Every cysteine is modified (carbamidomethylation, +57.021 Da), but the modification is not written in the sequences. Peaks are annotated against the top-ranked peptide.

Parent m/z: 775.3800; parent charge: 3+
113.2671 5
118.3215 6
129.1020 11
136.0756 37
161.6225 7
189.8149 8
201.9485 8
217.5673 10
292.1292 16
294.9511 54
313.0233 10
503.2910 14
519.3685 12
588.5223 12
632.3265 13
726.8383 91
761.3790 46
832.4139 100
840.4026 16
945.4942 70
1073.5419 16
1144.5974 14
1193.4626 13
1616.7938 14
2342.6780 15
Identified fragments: 136.0756 [imm Y], 292.1292 [b2], 503.2910 [y4], 632.3265 [y5], 761.3790 [y6], 832.4139 [y7], 945.4942 [y8], 1073.5419 [y9], 1144.5974 [y10]
Possible peptides:
1. YQKELNEM(ox)QAQIAEESQIR - probable, 90%
Elemental formula: C97H158N28O36S
Calculated mass: 2323.1114 Da
Matched intensity: 53%
Cleavages seen: 8 of 18
Taxon: Homo sapiens
Order taken from the database: Y1-Q2, K3-Q9, S16-R19

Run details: The sample analysed here came from Homo sapiens. Proteins were cut into peptides with trypsin. The peptide ions were fragmented by HCD.